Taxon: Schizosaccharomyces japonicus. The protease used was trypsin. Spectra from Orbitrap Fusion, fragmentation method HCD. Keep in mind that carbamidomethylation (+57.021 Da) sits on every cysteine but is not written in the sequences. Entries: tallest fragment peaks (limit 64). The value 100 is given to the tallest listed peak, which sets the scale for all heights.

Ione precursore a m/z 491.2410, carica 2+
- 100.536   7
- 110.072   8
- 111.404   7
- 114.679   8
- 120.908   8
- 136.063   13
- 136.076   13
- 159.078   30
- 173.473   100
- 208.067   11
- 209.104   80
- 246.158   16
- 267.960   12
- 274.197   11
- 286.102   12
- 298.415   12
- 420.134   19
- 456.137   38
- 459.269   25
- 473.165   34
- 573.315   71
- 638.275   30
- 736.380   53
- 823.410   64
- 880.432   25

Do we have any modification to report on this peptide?
No reportable modification.

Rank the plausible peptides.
{"TGSYNNVAR": "99%"}

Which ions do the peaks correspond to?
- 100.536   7 n/a
- 110.072   8 n/a
- 111.404   7 n/a
- 114.679   8 n/a
- 120.908   8 n/a
- 136.063   13 n/a
- 136.076   13 imm Y
- 159.078   30 b2
- 173.473   100 n/a
- 208.067   11 n/a
- 209.104   80 n/a
- 246.158   16 y2
- 267.960   12 n/a
- 274.197   11 n/a
- 286.102   12 n/a
- 298.415   12 n/a
- 420.134   19 n/a
- 456.137   38 n/a
- 459.269   25 y4
- 473.165   34 n/a
- 573.315   71 y5
- 638.275   30 n/a
- 736.380   53 y6
- 823.410   64 y7
- 880.432   25 y8

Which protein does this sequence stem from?
glutamate--tRNA ligase (gus1, B6K3T6), residues 152 to 160.

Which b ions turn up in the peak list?
b2.